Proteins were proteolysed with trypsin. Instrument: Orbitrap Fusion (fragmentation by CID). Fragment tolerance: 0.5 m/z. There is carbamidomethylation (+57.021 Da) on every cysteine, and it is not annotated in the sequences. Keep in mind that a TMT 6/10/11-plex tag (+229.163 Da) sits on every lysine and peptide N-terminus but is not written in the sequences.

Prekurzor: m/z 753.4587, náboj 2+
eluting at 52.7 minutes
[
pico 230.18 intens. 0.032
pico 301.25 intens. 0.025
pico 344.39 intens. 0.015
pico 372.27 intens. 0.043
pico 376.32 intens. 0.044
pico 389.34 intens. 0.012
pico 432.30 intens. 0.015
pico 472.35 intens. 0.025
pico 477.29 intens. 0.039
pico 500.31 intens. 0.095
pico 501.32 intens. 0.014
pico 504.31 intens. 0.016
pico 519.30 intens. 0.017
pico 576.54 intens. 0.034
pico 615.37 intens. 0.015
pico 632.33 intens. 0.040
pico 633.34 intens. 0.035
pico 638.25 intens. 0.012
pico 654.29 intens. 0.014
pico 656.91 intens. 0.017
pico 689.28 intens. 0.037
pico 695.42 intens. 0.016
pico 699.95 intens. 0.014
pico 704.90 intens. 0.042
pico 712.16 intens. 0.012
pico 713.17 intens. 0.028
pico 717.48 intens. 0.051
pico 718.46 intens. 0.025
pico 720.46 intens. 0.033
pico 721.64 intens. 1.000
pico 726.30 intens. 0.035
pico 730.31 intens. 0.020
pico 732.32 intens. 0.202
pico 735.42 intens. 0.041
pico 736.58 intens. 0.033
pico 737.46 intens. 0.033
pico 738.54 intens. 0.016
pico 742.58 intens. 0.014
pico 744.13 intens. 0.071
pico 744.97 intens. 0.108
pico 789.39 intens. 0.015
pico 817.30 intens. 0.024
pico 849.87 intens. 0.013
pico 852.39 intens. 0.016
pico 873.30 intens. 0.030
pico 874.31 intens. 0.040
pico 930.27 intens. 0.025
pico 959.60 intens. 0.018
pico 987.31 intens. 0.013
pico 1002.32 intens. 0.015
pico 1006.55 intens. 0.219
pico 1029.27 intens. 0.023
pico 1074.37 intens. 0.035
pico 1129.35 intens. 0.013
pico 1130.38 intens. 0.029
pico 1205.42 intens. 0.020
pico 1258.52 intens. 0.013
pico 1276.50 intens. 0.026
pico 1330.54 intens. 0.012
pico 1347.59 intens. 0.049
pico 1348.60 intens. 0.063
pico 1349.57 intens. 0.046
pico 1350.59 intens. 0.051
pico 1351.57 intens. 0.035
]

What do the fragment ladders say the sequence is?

Precursor m/z 753.4587, charge 2+, neutral mass 1504.903 Da.

Start at 19.018 (water plus a proton) and follow the y series from the C-terminus:
y1 376.32: +357.30 = K(+229.16)
y2 477.29: +100.97 = T
y3 576.54: +99.25 = V
y ion 1006.55: +430.01 = a gap that this step does not resolve
The whole peptide (MH+) lies 499.36 above the last y ion, matching a gap (could be N + R, after taking off the terminal +229.16, in either order)

Take a proton (1.007) as the start and read the b series from the N-terminus:
b1 301.25: +300.24 = A with the terminal +229.16
b2 372.27: +71.02 = A
b3 500.31: +128.04 = Q

That gives AAQ[gap 430.01]VTK; these steps do not settle the rest.

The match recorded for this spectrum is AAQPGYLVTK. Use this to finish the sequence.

PGYL accounts for the 430.01 gap (calc. 430.222).
Whole peptide: calculated 1504.902 Da, measured 1504.903.

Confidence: firm, 99%
Interpreted peaks: 376.32: y1, 477.29: y2, 576.54: y3, 1006.55: y7, 301.25: b1, 372.27: b2, 500.31: b3, 472.35: a3, 501.32: b3+i